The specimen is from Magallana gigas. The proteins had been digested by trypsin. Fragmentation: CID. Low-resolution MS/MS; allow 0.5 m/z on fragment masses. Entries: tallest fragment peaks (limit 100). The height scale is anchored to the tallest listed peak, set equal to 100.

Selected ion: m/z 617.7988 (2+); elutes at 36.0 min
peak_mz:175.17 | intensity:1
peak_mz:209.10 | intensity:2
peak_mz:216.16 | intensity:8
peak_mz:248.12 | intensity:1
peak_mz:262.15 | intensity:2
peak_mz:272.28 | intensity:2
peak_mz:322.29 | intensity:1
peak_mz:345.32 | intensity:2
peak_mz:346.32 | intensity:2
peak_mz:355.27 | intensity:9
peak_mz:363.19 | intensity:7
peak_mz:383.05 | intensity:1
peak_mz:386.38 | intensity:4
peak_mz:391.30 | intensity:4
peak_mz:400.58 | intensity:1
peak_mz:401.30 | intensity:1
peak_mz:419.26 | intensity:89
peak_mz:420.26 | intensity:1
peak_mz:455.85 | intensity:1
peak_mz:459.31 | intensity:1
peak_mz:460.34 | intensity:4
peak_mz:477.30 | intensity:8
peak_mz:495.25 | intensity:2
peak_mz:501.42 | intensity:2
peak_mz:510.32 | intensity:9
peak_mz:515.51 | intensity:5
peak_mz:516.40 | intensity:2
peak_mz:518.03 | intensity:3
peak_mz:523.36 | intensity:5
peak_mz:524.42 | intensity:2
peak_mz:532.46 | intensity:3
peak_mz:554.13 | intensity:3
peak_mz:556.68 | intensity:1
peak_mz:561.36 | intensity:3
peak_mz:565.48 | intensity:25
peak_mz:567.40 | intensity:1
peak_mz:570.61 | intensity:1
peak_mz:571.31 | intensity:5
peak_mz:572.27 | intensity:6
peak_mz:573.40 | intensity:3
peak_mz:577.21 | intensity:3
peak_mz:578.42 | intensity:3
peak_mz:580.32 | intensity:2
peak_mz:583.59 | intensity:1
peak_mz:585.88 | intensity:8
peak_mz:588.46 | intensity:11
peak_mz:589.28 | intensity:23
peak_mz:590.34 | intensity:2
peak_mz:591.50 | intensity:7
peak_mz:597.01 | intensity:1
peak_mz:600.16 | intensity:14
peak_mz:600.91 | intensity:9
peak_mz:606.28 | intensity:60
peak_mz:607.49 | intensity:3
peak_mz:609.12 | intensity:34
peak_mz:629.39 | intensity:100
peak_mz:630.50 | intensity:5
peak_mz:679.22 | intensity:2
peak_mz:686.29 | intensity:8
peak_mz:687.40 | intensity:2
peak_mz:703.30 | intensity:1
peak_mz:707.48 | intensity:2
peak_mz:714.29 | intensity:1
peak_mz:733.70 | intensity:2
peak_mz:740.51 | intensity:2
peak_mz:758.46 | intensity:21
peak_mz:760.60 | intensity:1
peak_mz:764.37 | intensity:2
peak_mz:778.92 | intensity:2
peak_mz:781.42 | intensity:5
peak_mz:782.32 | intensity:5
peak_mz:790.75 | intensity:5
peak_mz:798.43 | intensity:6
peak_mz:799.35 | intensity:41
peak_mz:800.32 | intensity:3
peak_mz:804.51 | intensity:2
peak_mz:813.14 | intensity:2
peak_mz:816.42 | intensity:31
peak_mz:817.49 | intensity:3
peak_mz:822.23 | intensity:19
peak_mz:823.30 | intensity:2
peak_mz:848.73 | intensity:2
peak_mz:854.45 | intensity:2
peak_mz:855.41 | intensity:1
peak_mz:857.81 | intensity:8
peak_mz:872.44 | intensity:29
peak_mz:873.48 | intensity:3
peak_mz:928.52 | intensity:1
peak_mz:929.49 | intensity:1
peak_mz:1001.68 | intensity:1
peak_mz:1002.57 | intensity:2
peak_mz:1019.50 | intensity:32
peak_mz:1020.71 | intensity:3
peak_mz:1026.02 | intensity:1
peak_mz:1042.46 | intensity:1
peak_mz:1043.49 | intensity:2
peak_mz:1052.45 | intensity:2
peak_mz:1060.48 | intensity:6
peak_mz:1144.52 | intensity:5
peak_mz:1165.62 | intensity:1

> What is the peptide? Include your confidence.
  TNFNEPLPM(+15.99)R (99%)

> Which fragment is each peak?
216.16 (b(2)), 345.32 (b(3)-18), 363.19 (b(3)), 419.26 (y(3)), 420.26 (y(3) iso1), 460.34 (b(4)-17), 477.30 (b(4)), 510.32 (y(8)^2), 532.46 (y(4)), 589.28 (b(5)-17), 590.34 (b(5)-17 iso1), 606.28 (b(5)), 609.12 (precursor-18^2), 629.39 (y(5)), 630.50 (y(5) iso1), 686.29 (b(6)-17), 687.40 (b(6)-17 iso1), 758.46 (y(6)), 798.43 (b(7)-18), 799.35 (b(7)-17), 800.32 (b(7)-17 iso1), 816.42 (b(7)), 817.49 (b(7) iso1), 872.44 (y(7)), 873.48 (y(7) iso1), 1002.57 (y(8)-17), 1019.50 (y(8)), 1060.48 (b(9))

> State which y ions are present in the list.
y3, y4, y5, y6, y7 and y8.

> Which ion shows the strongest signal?
At m/z 629.39 the ion is y(5), which denotes the last 5 residues (PLPMR), charge 1+.

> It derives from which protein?
NADH dehydrogenase [ubiquinone] 1 beta subcomplex subunit 8, mitochondrial (A0A8W8MIZ3), residues 103 to 112; the same sequence is also encoded elsewhere (other genes: 2).